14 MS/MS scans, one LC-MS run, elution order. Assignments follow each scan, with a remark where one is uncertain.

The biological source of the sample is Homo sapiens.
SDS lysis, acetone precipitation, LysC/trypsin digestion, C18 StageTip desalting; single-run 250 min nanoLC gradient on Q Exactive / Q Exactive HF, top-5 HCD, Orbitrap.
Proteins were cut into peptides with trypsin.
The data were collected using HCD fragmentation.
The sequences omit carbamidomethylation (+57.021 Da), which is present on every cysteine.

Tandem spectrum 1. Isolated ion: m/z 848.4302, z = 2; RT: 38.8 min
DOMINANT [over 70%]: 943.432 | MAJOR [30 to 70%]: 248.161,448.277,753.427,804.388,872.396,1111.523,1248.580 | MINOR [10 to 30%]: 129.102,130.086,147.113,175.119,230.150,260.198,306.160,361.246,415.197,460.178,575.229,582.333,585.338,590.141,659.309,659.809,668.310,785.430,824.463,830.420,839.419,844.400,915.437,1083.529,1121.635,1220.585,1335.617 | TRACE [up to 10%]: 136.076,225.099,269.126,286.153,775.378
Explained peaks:
| m/z | ion |
|---|---|
| 129.102 | y1-H2O+ |
| 130.086 | y1-NH3+ |
| 147.113 | y1+ |
| 225.099 | internal HS |
| 230.150 | y2-H2O+ |
| 248.161 | y2+ |
| 269.126 | b2-NH3+ |
| 286.153 | b2+ |
| 306.160 | internal PAH |
| 361.246 | y3+ |
| 415.197 | b3+ |
| 448.277 | y4+ |
| 575.229 | b4+ |
| 585.338 | y5+ |
| 659.309 | b12-H2O++ |
| 659.809 | b12-H2O++ M+1 |
| 668.310 | b12++ |
| 753.427 | y7+ |
| 775.378 | b14++ |
| 824.463 | y8+ |
| 839.419 | prec-H2O++ |
| 844.400 | a7+ |
| 872.396 | b7+ |
| 915.437 | a8+ |
| 943.432 | b8+ |
| 1083.529 | a10+ |
| 1111.523 | b10+ |
| 1121.635 | y11+ |
| 1220.585 | a11+ |
| 1248.580 | b11+ |
| 1335.617 | b12+ |
Best hit: ERECPTVAPAHSLTK
Reliability: high
Mods: only the fixed ones | Calculated mass: 1694.8410 Da | Taxon: Homo sapiens

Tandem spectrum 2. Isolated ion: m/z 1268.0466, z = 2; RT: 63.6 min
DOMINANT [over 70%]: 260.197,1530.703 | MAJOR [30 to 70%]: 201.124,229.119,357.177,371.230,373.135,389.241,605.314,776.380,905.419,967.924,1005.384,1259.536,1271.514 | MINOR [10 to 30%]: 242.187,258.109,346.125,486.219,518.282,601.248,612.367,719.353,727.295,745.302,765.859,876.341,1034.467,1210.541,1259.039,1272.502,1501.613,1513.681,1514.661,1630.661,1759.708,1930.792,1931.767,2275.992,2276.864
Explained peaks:
| m/z | ion |
|---|---|
| 201.124 | a2+ |
| 229.119 | b2+ |
| 242.187 | y2-H2O+ |
| 258.109 | internal QE |
| 260.197 | y2+ |
| 346.125 | internal SEE |
| 357.177 | b3+ |
| 371.230 | y3-H2O+ |
| 373.135 | internal QED |
| 389.241 | y3+ |
| 486.219 | b4+ |
| 518.282 | y4+ |
| 601.248 | b5+ |
| 605.314 | y5+ |
| 719.353 | y6+ |
| 727.295 | b7-H2O+ |
| 745.302 | b7+ |
| 765.859 | y13++ |
| 776.380 | y7+ |
| 876.341 | b8+ |
| 905.419 | y8+ |
| 967.924 | y17++ |
| 1005.384 | b9+ |
| 1034.467 | y9+ |
| 1210.541 | y21++ |
| 1259.039 | prec-H2O++ |
| 1259.536 | prec-NH3++ |
| 1501.613 | b13+ |
| 1513.681 | y13-NH3+ |
| 1530.703 | y13+ |
| 1630.661 | b14+ |
| 1759.708 | b15+ |
Best hit: DIQEDSGMEPRNEEEGNSEEIK
Reliability: high
Mods: none | Calculated mass: 2534.0715 Da | Taxon: Homo sapiens

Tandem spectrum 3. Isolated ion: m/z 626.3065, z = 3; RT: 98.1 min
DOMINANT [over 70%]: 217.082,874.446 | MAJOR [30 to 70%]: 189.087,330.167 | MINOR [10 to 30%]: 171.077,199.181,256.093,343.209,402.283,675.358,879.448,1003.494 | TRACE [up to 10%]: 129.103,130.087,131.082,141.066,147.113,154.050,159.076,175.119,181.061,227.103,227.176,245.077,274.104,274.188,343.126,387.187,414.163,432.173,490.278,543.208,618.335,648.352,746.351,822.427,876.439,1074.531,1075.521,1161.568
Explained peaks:
| m/z | ion |
|---|---|
| 129.103 | y1-H2O+ |
| 130.087 | y1-NH3+ |
| 131.082 | internal GT-CO |
| 141.066 | internal GT-H2O |
| 147.113 | y1+ |
| 159.076 | internal GT |
| 189.087 | a2+ |
| 199.181 | internal LL-CO |
| 217.082 | b2+ |
| 227.103 | internal EP |
| 227.176 | internal LL |
| 256.093 | internal GTD-H2O |
| 274.104 | internal GTD |
| 330.167 | b3+ |
| 387.187 | internal LGTD |
| 402.283 | y3+ |
| 648.352 | y5+ |
| 874.446 | y7+ |
| 1003.494 | y8+ |
| 1074.531 | y9+ |
| 1161.568 | y10+ |
Best hit: SELLGTDSAEPEMDVRK
Reliability: high
Mods: none | Calculated mass: 1875.8884 Da | Taxon: Homo sapiens

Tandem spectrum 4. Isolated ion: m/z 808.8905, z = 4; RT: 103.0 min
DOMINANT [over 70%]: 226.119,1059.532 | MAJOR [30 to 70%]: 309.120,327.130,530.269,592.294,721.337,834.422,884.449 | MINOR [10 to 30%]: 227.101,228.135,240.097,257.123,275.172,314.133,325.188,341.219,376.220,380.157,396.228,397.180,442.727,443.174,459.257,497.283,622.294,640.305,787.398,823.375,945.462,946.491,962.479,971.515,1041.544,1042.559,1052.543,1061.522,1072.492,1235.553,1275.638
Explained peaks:
| m/z | ion |
|---|---|
| 226.119 | internal PQ |
| 227.101 | internal EP |
| 228.135 | internal QV |
| 240.097 | b2-NH3+ |
| 257.123 | b2+ |
| 275.172 | y3+ |
| 314.133 | internal PES |
| 325.188 | internal PQV |
| 327.130 | b3-NH3+ |
| 376.220 | y4+ |
| 397.180 | b4-H2O+ |
| 443.174 | internal EPES |
| 530.269 | y10++ |
| 592.294 | y6+ |
| 622.294 | b6-H2O+ |
| 640.305 | b6+ |
| 721.337 | y7+ |
| 834.422 | y8+ |
| 945.462 | y9-NH3+ |
| 962.479 | y9+ |
| 1059.532 | y10+ |
Best hit: QQSAPQVAVN(deam)GHRDLEPESEPQLESETAGK
Reliability: fairly high
Mods: deamidation on N10 | Calculated mass: 3231.5280 Da | Taxon: Homo sapiens

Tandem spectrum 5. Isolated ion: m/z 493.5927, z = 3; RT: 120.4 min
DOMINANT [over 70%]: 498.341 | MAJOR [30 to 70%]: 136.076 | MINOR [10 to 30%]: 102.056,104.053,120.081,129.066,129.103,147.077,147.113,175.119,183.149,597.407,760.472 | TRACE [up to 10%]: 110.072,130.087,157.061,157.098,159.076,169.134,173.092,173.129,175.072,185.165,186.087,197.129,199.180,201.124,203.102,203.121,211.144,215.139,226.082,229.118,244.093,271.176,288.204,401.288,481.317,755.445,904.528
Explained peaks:
| m/z | ion |
|---|---|
| 129.066 | internal AG |
| 136.076 | Imm-Y |
| 147.077 | a2+ |
| 157.061 | b2-H2O+ |
| 159.076 | internal SA |
| 169.134 | internal VP-CO |
| 175.072 | b2+ |
| 175.119 | y1+ |
| 183.149 | internal PL-CO |
| 186.087 | internal GQ |
| 197.129 | internal VP |
| 211.144 | internal PL |
| 244.093 | b3-H2O+ |
| 271.176 | y2-NH3+ |
| 288.204 | y2+ |
| 401.288 | y3+ |
| 481.317 | y4-NH3+ |
| 498.341 | y4+ |
| 597.407 | y5+ |
| 760.472 | y6+ |
| 904.528 | y8+ |
Best hit: SSSAGGQGSYVPLLR
Reliability: high
Mods: none | Calculated mass: 1477.7525 Da | Taxon: Homo sapiens

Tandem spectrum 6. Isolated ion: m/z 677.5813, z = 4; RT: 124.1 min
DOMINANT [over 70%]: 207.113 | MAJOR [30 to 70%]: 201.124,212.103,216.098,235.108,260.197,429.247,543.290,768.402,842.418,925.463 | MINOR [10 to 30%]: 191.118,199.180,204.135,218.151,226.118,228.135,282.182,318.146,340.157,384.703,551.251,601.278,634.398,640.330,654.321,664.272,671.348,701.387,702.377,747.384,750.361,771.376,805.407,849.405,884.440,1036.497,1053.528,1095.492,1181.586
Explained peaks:
| m/z | ion |
|---|---|
| 201.124 | y2-NH3+ |
| 207.113 | a2+ |
| 212.103 | internal NP |
| 216.098 | internal SQ |
| 218.151 | y2+ |
| 226.118 | internal QP |
| 235.108 | b2+ |
| 318.146 | b3-H2O+ |
| 384.703 | y7++ |
| 429.247 | y4+ |
| 543.290 | y5+ |
| 551.251 | b5+ |
| 601.278 | internal PPPHGD |
| 654.321 | y6-NH3+ |
| 664.272 | b6-H2O+ |
| 671.348 | y6+ |
| 768.402 | y7+ |
| 805.407 | y16++ |
| 1181.586 | y12+ |
Best hit: SFTSQMLSSQPPPHGDLGAPQNPNAK with an M+1 precursor
Reliability: fairly high
Mods: none | Calculated mass: 2705.2868 Da | Taxon: Homo sapiens

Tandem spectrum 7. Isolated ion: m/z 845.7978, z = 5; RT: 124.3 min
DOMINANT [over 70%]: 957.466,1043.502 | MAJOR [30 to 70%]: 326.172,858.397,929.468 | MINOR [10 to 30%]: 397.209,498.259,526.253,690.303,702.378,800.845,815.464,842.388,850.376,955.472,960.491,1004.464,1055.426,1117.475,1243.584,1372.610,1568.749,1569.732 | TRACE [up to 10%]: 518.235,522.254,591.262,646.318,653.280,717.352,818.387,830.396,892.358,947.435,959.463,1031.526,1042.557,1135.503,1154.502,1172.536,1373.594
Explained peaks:
| m/z | ion |
|---|---|
| 326.172 | internal PVE |
| 397.209 | internal EPAV |
| 522.254 | y9++ |
| 526.253 | internal PVEAE |
| 591.262 | y5+ |
| 653.280 | internal PPEEAE |
| 690.303 | b6+ |
| 818.387 | y7+ |
| 830.396 | a8+ |
| 858.397 | b8+ |
| 929.468 | a9+ |
| 957.466 | b9+ |
| 1043.502 | y9+ |
| 1172.536 | y10+ |
| 1243.584 | y11+ |
| 1372.610 | y12+ |
| 1568.749 | y14+ |
Best hit: ERSTSEPAVPPEEAEPHTEPEEQVPVEAEPQNIEDEAK with an M+1 precursor
Reliability: fairly high
Mods: none | Calculated mass: 4222.9302 Da | Taxon: Homo sapiens

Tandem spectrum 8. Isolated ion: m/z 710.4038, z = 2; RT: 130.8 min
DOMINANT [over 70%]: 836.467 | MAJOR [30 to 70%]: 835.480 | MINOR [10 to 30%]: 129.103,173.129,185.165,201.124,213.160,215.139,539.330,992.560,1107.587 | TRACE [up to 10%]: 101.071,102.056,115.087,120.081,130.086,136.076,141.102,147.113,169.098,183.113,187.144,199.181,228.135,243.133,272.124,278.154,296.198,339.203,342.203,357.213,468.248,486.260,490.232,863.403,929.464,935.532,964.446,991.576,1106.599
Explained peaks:
| m/z | ion |
|---|---|
| 101.071 | Imm-Q |
| 173.129 | a2+ |
| 183.113 | b2-H2O+ |
| 201.124 | b2+ |
| 272.124 | internal N(deam)GV |
| 296.198 | b3-H2O+ |
| 339.203 | internal QPL |
| 468.248 | b5-H2O+ |
| 486.260 | b5+ |
| 539.330 | y5+ |
| 835.480 | y8+ |
| 991.576 | y10+ |
| 1106.599 | y11+ |
Best hit: VTLN(deam)GVPAQPLGPR
Reliability: medium
Close rivals: VTLNGVPAQ(deam)PLGPR - very low
Taxon: Homo sapiens

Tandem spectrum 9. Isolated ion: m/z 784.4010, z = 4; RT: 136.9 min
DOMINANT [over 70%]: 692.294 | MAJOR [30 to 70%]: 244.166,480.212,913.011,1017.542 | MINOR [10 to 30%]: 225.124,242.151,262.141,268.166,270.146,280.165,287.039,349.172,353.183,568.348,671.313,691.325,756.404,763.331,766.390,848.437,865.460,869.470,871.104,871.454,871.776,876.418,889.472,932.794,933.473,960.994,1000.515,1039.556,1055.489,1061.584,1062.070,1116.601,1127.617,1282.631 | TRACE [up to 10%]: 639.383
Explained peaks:
| m/z | ion |
|---|---|
| 262.141 | y2+ |
| 268.166 | b3+ |
| 349.172 | y3+ |
| 353.183 | internal PAPS |
| 480.212 | y4+ |
| 692.294 | y6+ |
| 756.404 | b9-H2O+ |
| 763.331 | y7+ |
| 766.390 | y31++++ |
| 871.104 | y26+++ |
| 876.418 | y8+ |
| 960.994 | y19++ |
Best hit: AVPAPSPGPTHNSPELGRPPAAGVLAPDMSDK with an M+1 precursor
Reliability: fairly high
Mods: none | Calculated mass: 3132.5662 Da | Taxon: Homo sapiens

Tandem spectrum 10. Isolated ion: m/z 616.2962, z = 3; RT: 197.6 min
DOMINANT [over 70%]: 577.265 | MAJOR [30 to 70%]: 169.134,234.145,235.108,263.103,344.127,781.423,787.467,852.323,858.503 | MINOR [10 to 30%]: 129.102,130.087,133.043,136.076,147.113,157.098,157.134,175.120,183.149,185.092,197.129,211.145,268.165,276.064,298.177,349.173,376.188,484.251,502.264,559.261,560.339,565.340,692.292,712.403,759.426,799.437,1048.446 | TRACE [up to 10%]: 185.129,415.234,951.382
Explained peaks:
| m/z | ion |
|---|---|
| 129.102 | y1-H2O+ |
| 130.087 | y1-NH3+ |
| 133.043 | Imm-C(cam) |
| 147.113 | y1+ |
| 157.098 | a2+ |
| 169.134 | internal PV-CO |
| 183.149 | internal PL-CO |
| 185.092 | b2+ |
| 197.129 | internal PV |
| 211.145 | internal PL |
| 234.145 | y2+ |
| 235.108 | internal FS |
| 268.165 | internal PLG |
| 276.064 | internal CD |
| 298.177 | b3+ |
| 344.127 | internal DPM |
| 349.173 | y3+ |
| 415.234 | internal PLGF |
| 502.264 | internal PLGFS |
| 565.340 | b6+ |
| 577.265 | y5+ |
| 692.292 | y6+ |
| 712.403 | b7+ |
| 781.423 | b8-H2O+ |
| 799.437 | b8+ |
| 852.323 | y7+ |
| 1048.446 | y9+ |
Best hit: SPLPLGFSPVCDPMDSK
Reliability: high
Mods: only the fixed ones | Calculated mass: 1845.8641 Da | Taxon: Homo sapiens

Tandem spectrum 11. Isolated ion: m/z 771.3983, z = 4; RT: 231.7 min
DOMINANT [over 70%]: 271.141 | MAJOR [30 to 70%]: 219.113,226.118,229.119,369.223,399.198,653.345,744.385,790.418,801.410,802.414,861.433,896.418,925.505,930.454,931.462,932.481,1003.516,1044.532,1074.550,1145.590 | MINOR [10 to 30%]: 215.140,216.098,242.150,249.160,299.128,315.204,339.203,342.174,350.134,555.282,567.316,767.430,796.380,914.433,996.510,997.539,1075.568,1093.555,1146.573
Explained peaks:
| m/z | ion |
|---|---|
| 242.150 | internal VAA |
| 271.141 | b4+ |
| 342.174 | internal AAAQ |
| 399.198 | b5+ |
| 653.345 | y6+ |
| 861.433 | y8+ |
| 896.418 | b10-H2O+ |
| 914.433 | b10+ |
| 932.481 | y9+ |
| 1003.516 | y10+ |
| 1074.550 | y11+ |
| 1145.590 | y12+ |
Best hit: GAAAQGQTQTVAAQAQALAAQAAAAAHAAQAHR with an M+1 precursor
Reliability: medium
Close rivals: GAAAQGQTQTVAAQ(deam)AQALAAQAAAAAHAAQAHR - very low

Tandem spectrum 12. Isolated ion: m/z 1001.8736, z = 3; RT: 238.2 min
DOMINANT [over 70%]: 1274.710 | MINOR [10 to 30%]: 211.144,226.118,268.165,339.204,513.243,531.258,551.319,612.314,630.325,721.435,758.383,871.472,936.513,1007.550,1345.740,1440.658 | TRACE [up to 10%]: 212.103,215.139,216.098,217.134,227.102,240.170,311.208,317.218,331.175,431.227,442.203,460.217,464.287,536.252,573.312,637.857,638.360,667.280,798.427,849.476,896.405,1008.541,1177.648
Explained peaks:
| m/z | ion |
|---|---|
| 212.103 | b3+ |
| 215.139 | internal IT |
| 216.098 | internal TN |
| 226.118 | internal APG |
| 268.165 | internal PGL |
| 317.218 | y3+ |
| 339.204 | internal APGL |
| 442.203 | b5-H2O+ |
| 460.217 | b5+ |
| 464.287 | y4+ |
| 513.243 | b6-H2O+ |
| 531.258 | b6+ |
| 551.319 | y5+ |
| 612.314 | b7-H2O+ |
| 630.325 | b7+ |
| 637.857 | y13++ |
| 638.360 | y13++ M+1 |
| 758.383 | b8+ |
| 849.476 | y8+ |
| 871.472 | b9+ |
| 936.513 | y9+ |
| 1007.550 | y10+ |
| 1177.648 | y12+ |
| 1274.710 | y13+ |
| 1345.740 | y14+ |
Best hit: GGPFTAVQITNTTGLAQAPGLASQGISFGIK with an M+1 precursor
Reliability: fairly high
Mods: none | Calculated mass: 3001.5873 Da | Taxon: Homo sapiens

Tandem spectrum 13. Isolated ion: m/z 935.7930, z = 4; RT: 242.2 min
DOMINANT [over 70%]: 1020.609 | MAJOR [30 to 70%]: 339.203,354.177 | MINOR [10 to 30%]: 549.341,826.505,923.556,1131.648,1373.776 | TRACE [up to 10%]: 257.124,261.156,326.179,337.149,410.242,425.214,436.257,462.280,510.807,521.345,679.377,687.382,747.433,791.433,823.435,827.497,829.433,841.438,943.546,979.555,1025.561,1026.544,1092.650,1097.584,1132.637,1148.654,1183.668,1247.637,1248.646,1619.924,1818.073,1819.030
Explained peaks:
| m/z | ion |
|---|---|
| 257.124 | internal QQ |
| 339.203 | b3+ |
| 354.177 | internal QPQ |
| 410.242 | internal PQLA |
| 425.214 | internal APQQ |
| 436.257 | b4+ |
| 462.280 | y9++ |
| 510.807 | y10++ |
| 521.345 | a5+ |
| 549.341 | b5+ |
| 687.382 | y13++ |
| 747.433 | b7+ |
| 826.505 | y8+ |
| 923.556 | y9+ |
| 943.546 | b9+ |
| 1020.609 | y10+ |
| 1025.561 | y20-NH3++ |
| 1131.648 | y11-NH3+ |
| 1148.654 | y11+ |
| 1183.668 | b23++ |
| 1373.776 | y13+ |
Best hit: PLQPLPTPVLTIAPHPGVQPQLAPQQPPPPTLGTLK with an M+1 precursor
Reliability: fairly high
Mods: none | Calculated mass: 3738.1236 Da | Taxon: Homo sapiens

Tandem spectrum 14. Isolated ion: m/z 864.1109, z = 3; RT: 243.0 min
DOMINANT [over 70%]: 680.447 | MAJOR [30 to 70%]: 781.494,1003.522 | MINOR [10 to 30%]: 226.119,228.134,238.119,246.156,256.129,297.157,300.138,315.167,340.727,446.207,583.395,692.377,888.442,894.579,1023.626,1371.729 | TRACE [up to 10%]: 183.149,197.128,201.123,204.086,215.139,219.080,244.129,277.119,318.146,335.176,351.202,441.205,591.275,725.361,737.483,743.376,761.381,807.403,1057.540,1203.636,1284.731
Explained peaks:
| m/z | ion |
|---|---|
| 226.119 | b2-H2O+ |
| 238.119 | internal PAS-H2O |
| 244.129 | b2+ |
| 246.156 | y2+ |
| 256.129 | internal PAS |
| 297.157 | b3-H2O+ |
| 315.167 | b3+ |
| 441.205 | b5-H2O+ |
| 692.377 | y6+ |
| 807.403 | y7+ |
| 1003.522 | y9+ |
| 1203.636 | y11+ |
| 1371.729 | y13+ |
Best hit: (carb)-VTASGPGLSSYGVPASLPVDFAIDAR
Reliability: fairly high
Mods: carbamylation on the N-terminus | Calculated mass: 2589.3075 Da | Taxon: Homo sapiens